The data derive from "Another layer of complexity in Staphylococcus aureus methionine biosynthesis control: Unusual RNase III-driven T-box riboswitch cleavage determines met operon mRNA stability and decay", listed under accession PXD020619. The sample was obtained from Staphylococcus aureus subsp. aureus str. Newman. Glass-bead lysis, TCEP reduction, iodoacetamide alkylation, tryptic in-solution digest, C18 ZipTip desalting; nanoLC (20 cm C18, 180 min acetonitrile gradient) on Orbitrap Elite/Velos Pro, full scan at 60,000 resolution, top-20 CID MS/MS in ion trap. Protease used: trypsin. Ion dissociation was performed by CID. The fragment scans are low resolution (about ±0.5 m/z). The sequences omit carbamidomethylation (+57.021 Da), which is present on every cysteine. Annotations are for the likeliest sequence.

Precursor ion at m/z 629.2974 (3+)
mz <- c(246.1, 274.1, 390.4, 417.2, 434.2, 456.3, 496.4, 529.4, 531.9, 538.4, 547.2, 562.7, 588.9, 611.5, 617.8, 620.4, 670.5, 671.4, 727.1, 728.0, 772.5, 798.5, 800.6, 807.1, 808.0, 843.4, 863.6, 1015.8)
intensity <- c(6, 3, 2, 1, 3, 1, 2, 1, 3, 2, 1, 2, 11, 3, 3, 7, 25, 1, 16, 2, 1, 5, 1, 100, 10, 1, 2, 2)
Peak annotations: y8++ = 496.4; y9++ +A = 531.9; y10++ +N = 588.9; y11++ +Y = 670.5; y12++ +L = 727.1; y13++ +C = 807.1; b2+ +CI = 274.1; b3+ +C = 434.2; a2+ = 246.1
Possible identities:
1. CICLYNAPDEEAVR[+10.0083]R[+10.0083] (0.99)
Mods: a heavy SILAC label on R14 and a heavy SILAC label on R15 | Precursor error: -1.1 ppm | Share of listed intensity explained: 78% | Cleavages seen: 6 of 14 | Species: Staphylococcus aureus | Observed mass: 1884.870 Da